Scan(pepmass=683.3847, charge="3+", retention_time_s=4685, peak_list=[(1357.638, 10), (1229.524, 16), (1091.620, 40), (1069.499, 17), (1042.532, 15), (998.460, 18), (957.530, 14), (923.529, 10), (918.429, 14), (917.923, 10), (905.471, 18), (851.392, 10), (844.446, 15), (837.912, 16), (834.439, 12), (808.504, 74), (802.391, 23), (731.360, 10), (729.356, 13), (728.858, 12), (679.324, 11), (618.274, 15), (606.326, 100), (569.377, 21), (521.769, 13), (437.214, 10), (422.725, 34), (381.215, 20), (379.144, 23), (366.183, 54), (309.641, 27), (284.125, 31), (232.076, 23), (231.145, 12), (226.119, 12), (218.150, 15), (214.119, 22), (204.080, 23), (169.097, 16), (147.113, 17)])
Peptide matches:
1. NHGATHLLLPADPAAPALLR: very likely, 90%
Modified residues: none
Molecular formula: C92H150N28O25
Share of listed intensity explained: 40%
Bond coverage: 7 of 19
Source protein: Sulfate adenylyltransferase (Pden_2207, A1B455)
Location: 232-251
Organism: Paracoccus denitrificans
Neutral mass: 2047.132 Da
Residues the ladder does not order: N1-H6, P10-A11, P13-A15, P16-R20
Peak labels: y(5) at 569.377, y(8) at 808.504, y(9) at 923.529, y(11) at 1091.620, b(6) at 618.274, b(6)^2 at 309.641, b(7) at 731.360, b(7)^2 at 366.183, b(8) at 844.446, b(8)^2 at 422.725, b(9) at 957.530, int PAD at 284.125
Apparently also in the isolation window: GGVC(cam)AFVDAEHALDPQYAK (3+), giving y(1) at 147.113, b(3) at 214.119, y(2) at 218.150, y(3) at 381.215, y(5) at 606.326, y(7) at 834.439, y(8) at 905.471, y(9) at 1042.532, y(12) at 1357.638

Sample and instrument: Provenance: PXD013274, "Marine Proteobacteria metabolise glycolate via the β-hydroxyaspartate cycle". The sample was prepared from Paracoccus denitrificans PD1222. Recorded for this sample: strain: PD1222; material: cells; time: mid-exponential phase; extract: SDS lysate, tryptic peptides (SP3). Peptides were produced with trypsin as the protease. The data come from Q Exactive.